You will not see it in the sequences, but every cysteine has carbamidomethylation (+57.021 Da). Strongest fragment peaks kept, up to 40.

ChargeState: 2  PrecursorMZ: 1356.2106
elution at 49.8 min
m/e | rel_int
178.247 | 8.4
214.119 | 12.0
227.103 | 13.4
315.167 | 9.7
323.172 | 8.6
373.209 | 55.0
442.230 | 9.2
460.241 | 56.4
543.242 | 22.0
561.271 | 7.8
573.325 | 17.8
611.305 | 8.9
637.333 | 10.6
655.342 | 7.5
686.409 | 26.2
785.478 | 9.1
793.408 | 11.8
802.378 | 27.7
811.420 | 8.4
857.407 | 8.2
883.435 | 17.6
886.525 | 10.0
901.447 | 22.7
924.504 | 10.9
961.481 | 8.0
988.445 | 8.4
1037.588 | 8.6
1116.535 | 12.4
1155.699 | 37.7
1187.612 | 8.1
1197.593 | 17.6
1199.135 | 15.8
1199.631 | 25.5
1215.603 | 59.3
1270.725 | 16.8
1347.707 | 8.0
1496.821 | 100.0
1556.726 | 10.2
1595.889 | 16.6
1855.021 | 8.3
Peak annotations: 214.119 b2; 227.103 int(PE); 315.167 b3; 373.209 y3; 442.230 y4-H2O; 460.241 y4; 543.242 int(PGSVSD); 573.325 y5; 611.305 int(PEN[Deamidated]GVL); 637.333 b7-H2O; 655.342 b7; 686.409 y6; 785.478 y7; 857.407 b9; 886.525 y8; 988.445 b10; 1116.535 b11; 1155.699 y11; 1187.612 a12; 1197.593 b12-H2O; 1199.135 y23++; 1199.631 y23++ iso1; 1215.603 b12; 1270.725 y12; 1347.707 parent-NH3++; 1496.821 y14; 1556.726 b15; 1595.889 y15; 1855.021 y17
Peptide candidates:
1. VNTPGSVSDMKVPEN[Deamidated]GVLTVLISPEK (almost certain, 99%)
Matched intensity: 82%
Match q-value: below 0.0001
Precursor neutral mass: 2710.407 Da

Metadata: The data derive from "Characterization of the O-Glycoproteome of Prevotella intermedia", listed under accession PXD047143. The specimen is from Prevotella intermedia ATCC 25611 = DSM 20706. Recorded for this sample: strain: ATCC 25611. The protein sample was treated with trypsin for digestion. Instrument | Orbitrap Fusion Lumos.